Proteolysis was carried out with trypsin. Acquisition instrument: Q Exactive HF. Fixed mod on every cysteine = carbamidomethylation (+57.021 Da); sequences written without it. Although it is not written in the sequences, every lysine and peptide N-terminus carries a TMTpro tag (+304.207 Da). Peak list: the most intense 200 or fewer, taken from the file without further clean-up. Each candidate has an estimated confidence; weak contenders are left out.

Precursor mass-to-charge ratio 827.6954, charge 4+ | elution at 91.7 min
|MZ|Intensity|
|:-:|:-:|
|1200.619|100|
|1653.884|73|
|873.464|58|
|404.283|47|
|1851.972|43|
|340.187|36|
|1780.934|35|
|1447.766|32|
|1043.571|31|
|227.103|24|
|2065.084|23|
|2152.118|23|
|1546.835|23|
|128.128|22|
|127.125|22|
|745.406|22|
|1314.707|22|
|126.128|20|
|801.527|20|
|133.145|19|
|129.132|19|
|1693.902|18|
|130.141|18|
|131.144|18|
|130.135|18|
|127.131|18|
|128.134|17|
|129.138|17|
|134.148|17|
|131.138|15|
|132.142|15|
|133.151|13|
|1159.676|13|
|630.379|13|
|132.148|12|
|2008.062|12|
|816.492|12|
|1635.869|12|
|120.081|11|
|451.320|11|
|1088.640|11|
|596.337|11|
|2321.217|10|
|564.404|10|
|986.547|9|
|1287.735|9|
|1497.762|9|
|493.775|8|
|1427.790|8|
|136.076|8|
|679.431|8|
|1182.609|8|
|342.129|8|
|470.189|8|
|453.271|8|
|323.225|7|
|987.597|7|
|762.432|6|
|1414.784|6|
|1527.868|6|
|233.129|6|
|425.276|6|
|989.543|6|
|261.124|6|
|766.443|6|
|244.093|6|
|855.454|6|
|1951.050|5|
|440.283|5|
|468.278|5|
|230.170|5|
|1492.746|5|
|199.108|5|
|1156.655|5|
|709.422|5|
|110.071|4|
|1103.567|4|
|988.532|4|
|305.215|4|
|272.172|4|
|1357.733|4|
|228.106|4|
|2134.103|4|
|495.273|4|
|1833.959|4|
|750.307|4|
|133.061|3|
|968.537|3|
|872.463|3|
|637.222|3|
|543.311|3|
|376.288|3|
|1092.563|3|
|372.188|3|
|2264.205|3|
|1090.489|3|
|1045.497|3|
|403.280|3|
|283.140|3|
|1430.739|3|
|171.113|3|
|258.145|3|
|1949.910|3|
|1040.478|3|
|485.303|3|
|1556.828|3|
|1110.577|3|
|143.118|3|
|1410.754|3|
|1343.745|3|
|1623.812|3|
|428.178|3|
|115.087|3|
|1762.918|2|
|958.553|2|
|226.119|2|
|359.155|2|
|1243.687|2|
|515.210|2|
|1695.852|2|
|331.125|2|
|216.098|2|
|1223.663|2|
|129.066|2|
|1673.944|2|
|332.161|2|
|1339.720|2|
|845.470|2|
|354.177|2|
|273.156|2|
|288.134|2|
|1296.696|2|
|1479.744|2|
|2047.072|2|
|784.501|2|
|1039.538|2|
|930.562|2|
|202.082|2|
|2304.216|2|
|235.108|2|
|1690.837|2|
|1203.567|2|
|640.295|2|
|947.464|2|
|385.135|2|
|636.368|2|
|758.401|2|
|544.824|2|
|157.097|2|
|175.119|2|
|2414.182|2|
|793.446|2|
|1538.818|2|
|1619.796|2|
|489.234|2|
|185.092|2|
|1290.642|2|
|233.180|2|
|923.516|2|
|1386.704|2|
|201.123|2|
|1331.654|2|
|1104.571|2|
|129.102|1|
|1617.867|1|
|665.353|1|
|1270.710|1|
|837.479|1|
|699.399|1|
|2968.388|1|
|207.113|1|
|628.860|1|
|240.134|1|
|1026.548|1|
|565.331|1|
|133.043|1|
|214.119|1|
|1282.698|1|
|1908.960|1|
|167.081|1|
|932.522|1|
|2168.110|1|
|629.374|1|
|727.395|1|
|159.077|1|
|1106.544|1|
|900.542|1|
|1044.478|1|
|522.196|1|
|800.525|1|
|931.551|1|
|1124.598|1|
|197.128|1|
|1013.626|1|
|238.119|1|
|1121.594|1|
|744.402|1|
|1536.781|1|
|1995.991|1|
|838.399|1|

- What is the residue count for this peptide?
  It contains 26 residues.

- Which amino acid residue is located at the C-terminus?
  The residue is arginine (R).

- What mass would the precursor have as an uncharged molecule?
  Take the m/z, subtract 1.00728, multiply what remains by 4, and you get 3306.752 Da.

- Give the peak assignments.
  175.119 = y1 +R | 272.172 = y2 +P | 801.527 = y4 +PK | 930.562 = y5 +E | 987.597 = y6 +G | 1088.640 = y7 +T | 544.824 = y7²⁺ | 1159.676 = y8 +A | 1287.735 = y9 +Q | 1447.766 = y10 +C | 1546.835 = y11 +V | 1693.902 = y12 +F | 1780.934 = y13 +S | 1851.972 = y14 +A | 1951.050 = y15 +V | 2008.062 = y16 +G | 2065.084 = y17 +G | 2152.118 = y18 +S | 404.283 = b1 +V | 630.379 = b3 +PE | 745.406 = b4 +D | 873.464 = b5 +Q | 986.547 = b6 +I | 1043.571 = b7 +G | 1156.655 = b8 +L | 1243.687 = b9 +S | 1357.733 = b11 +GG | 784.501 = y4-NH3 | 1270.710 = y9-NH3 | 1430.739 = y10-NH3 | 1762.918 = y13-H2O | 1833.959 = y14-H2O | 2047.072 = y17-H2O | 2134.103 = y18-H2O | 1124.598 = y19-NH3²⁺ | 2304.216 = y20-H2O | 727.395 = b4-H2O | 855.454 = b5-H2O | 968.537 = b6-H2O | 1026.548 = b7-NH3 | 1282.698 = b10-H2O | 376.288 = a1 | 845.470 = a5 | 958.553 = a6 | 129.102 = int. GV-CO | 143.118 = int. IG-CO | 157.097 = int. GV | 159.077 = int. AS | 171.113 = int. IG | 199.108 = int. PE-CO | 201.123 = int. LS | 202.082 = int. SGG | 207.113 = int. SF-CO | 214.119 = int. GGV | 216.098 = int. DQ-CO | 227.103 = int. PE | 235.108 = int. SF | 240.134 = int. GLS-H2O | 244.093 = int. DQ | 258.145 = int. GLS | 342.129 = int. PED | 359.155 = int. ATGE | 470.189 = int. PEDQ | 640.295 = int. PEDQIG | 120.081 = F immonium | 133.043 = C(cam) immonium | 305.215 = intact tag | 126.128 = tag reporter | 127.125 = tag reporter | 127.131 = tag reporter | 128.128 = tag reporter | 128.134 = tag reporter | 129.132 = tag reporter | 129.138 = tag reporter | 130.135 = tag reporter | 130.141 = tag reporter | 131.138 = tag reporter | 131.144 = tag reporter | 132.142 = tag reporter | 132.148 = tag reporter | 133.145 = tag reporter | 133.151 = tag reporter | 134.148 = tag reporter | 228.106 = int. PE+i

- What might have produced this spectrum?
  VPEDQIGLSGGVASFVCQATGEPKPR (prob. 0.99)

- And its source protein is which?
  Receptor-type tyrosine-protein phosphatase F (Ptprf, Q64604), residues 38 to 63.

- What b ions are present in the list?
  b1, b3, b4, b5, b6, b7, b8, b9 and b11.

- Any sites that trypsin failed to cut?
  Zero missed sites.